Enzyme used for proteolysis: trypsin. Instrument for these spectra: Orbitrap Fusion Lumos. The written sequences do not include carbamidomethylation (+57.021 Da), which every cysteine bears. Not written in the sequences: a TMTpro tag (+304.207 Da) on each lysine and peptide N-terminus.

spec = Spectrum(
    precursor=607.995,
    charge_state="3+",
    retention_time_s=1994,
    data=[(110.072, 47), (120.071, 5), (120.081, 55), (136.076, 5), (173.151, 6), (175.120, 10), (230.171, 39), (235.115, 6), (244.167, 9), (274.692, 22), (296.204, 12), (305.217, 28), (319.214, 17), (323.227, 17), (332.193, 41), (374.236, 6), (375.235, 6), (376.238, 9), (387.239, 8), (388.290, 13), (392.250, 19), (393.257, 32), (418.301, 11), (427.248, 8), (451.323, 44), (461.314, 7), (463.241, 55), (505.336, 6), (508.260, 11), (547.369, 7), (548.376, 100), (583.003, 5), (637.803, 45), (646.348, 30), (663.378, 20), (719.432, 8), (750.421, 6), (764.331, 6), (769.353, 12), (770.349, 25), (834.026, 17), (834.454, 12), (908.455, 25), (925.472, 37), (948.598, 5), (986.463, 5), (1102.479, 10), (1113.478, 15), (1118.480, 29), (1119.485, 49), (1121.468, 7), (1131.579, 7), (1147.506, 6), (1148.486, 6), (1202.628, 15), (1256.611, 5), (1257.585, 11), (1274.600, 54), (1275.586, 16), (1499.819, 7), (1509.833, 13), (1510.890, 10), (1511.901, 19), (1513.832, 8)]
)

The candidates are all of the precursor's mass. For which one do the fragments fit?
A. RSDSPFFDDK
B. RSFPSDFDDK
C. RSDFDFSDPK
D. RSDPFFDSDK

Answer: C

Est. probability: 0.99
Peak identities:
451.323 → y1
548.376 → y2
274.692 → y2^2+
461.314 → b1
663.378 → b3
332.193 → b3^2+
925.472 → b5
463.241 → b5^2+
1274.600 → b8
637.803 → b8^2+
646.348 → b3-NH3
908.455 → b5-NH3
1256.611 → b8-H2O
1257.585 → b8-NH3
120.081 → imm. F
305.217 → tag ion